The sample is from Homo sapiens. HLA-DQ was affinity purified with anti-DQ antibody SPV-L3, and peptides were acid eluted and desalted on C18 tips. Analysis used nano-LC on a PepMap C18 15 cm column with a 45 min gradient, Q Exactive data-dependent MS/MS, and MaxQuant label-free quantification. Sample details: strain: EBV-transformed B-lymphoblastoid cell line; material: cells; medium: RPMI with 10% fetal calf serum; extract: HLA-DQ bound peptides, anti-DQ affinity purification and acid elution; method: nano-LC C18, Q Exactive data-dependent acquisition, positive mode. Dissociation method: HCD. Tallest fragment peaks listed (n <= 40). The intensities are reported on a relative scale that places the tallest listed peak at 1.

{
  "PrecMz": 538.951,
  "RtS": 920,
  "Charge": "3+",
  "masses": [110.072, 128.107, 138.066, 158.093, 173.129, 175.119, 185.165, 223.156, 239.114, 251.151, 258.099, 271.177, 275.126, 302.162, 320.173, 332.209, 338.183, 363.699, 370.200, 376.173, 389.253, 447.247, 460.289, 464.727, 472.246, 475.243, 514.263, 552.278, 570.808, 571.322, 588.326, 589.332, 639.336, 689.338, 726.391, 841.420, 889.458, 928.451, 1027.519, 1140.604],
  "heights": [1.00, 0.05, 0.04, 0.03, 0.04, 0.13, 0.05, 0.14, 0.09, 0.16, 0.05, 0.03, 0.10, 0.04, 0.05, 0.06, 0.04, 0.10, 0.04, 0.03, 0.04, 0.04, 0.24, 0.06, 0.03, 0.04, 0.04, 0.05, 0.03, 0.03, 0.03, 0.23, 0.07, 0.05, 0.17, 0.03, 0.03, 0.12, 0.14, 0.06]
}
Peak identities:
* 110.072 = immonium H
* 460.289 = y4
* 589.332 = y5
* 726.391 = y6
* 251.151 = HL internal
* 223.156 = HL-CO internal
* 1027.519 = y9
* 175.119 = y1
* 928.451 = y8
* 363.699 = y6++
* 275.126 = HH internal
* 239.114 = TH internal
* 639.336 = y11++
* 1140.604 = y10
* 464.727 = y8++
* 320.173 = b3-H2O
* 173.129 = a2
* 447.247 = a4
* 338.183 = b3
* 389.253 = y3
* 514.263 = y9++
* 475.243 = b4
* 271.177 = y2-NH3
* 889.458 = b8
* 376.173 = THH internal
* 588.326 = b5
* 570.808 = y10++
* 571.322 = y5-H2O
* 841.420 = y7
* 158.093 = y1-NH3
* 472.246 = y12+++
Suggested sequence: VTHHLVSDHEATLR
Chance of being right: 0.99
Calculated mass: 1613.8274 Da
Bonds covered: 11 of 13
Measured neutral mass: 1613.831 Da